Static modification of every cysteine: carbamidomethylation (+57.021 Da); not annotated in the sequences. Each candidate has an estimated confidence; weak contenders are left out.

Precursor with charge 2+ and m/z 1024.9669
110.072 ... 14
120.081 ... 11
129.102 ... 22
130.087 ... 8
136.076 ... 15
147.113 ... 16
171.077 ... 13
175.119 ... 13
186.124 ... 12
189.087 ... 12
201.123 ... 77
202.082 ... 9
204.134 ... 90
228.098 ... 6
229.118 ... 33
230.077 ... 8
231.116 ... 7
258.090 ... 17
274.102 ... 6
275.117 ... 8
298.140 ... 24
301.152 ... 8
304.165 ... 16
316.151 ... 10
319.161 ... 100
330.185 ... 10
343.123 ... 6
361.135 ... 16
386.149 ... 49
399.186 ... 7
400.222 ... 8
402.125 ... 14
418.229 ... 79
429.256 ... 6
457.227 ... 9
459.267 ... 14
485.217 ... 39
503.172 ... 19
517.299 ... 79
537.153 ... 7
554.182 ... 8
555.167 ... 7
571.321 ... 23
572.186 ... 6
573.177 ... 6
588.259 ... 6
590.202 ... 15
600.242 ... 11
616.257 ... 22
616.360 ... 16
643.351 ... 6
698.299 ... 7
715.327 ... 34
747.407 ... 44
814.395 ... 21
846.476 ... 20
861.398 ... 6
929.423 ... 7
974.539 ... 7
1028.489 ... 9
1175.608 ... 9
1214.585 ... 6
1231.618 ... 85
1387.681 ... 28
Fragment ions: {"y1 +K": 147.113, "y2 +G": 204.134, "y3 +D": 319.161, "y4 +V": 418.229, "y5 +V": 517.299, "y6 +V": 616.360, "y7 +M": 747.407, "y8 +V": 846.476, "y9 +Q": 974.539, "y11 +PC": 1231.618, "b2 +DI": 229.118, "b3 +S": 316.151, "y1-H2O": 129.102, "y1-NH3": 130.087, "y2-H2O": 186.124, "y3-H2O": 301.152, "y4-H2O": 400.222, "y11-NH3": 1214.585, "b3-H2O": 298.140, "b4-H2O": 399.186, "a2": 201.123, "internal-ST-H2O": 171.077, "internal-ST": 189.087, "internal-DN-CO": 202.082, "internal-DN": 230.077, "internal-VM": 231.116, "internal-PC": 258.090, "internal-TGD": 274.102, "internal-VMV": 330.185, "internal-STGD": 361.135, "internal-PCQ": 386.149, "internal-GDND": 402.125, "internal-VMVV": 429.256, "internal-PCQV": 485.217, "internal-PCQVM": 616.257, "internal-PCQVMV": 715.327}
Best hit: DISTGDNDPCQVMVVVDGK
Match probability: 99%
Chemical formula: C83H137N23O33S2 | Calculated monoisotopic mass: 2047.9191 Da | Precursor error: +0.1 ppm | Share of listed intensity explained: 76% | Observed mass: 2047.919 Da | Specificity: one end was not made by the enzyme

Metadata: The study's record names Spodoptera frugiperda and Trichoplusia ni. Experimental condition: strain: Sf21; material: cells; extract: tryptic peptides, high pH reversed-phase prefractionated; method: MaxQuant Andromeda peak list, HCD FTMS. The protease used was trypsin. The software merged each recognised isotope cluster into one peak at charge 1.